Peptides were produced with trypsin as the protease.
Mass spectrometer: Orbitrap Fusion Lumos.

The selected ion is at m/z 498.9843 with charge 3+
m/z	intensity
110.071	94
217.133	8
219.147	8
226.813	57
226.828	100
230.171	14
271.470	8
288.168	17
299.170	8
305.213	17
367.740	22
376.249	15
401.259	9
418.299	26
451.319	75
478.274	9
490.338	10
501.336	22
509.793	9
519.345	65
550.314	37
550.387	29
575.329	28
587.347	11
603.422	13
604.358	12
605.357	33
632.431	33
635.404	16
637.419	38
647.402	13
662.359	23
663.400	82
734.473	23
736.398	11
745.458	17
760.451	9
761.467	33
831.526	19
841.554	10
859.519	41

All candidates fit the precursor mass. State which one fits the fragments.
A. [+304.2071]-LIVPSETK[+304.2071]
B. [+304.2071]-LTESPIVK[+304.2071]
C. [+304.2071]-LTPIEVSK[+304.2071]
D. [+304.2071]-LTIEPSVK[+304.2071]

Choice D ([+304.2071]-LTIEPSVK[+304.2071]). Series b and y, matched ions: 2 for A, 4 for B, 4 for C and 9 for D.

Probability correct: 0.99
Fragment annotation:
mz,ion
305.213,tag ion
367.740,y4++
418.299,b1
451.319,y1
501.336,b2-H2O
519.345,b2
550.387,y2
632.431,b3
637.419,y3
734.473,y4
761.467,b4
Probably co-isolated: [+304.2071]-AGATMVSPFVGR (3+), giving y4 478.274, y5 575.329, b4 605.357, y6 662.359, b5 736.398